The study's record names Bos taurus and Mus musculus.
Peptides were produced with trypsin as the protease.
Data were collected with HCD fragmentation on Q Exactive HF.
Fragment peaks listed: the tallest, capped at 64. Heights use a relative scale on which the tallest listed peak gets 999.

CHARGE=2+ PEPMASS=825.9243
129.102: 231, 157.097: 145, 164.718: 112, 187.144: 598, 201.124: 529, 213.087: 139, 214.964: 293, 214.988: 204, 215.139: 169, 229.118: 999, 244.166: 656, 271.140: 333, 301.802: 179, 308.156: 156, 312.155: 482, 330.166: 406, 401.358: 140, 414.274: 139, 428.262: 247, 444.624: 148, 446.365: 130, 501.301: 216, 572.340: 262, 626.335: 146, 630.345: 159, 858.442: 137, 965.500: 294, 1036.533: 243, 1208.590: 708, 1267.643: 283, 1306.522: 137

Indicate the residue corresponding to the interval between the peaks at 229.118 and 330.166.
Delta = 101.048; match: threonine (T) (residue mass 101.048).

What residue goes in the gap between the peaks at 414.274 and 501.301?
The gap is 87.027, which matches serine (S), residue mass 87.032.

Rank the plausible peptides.
  VETIGDAYMVASGLPK (99%)

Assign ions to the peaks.
y2 244.17 | y4 414.27 | y5 501.30 | y6 572.34 | y9 965.50 | y10 1036.53 | y12 1208.59 | b2 229.12 | b3 330.17 | y1-H2O 129.10 | b3-H2O 312.16 | a2 201.12 | int. TI-CO 187.14 | int. TI 215.14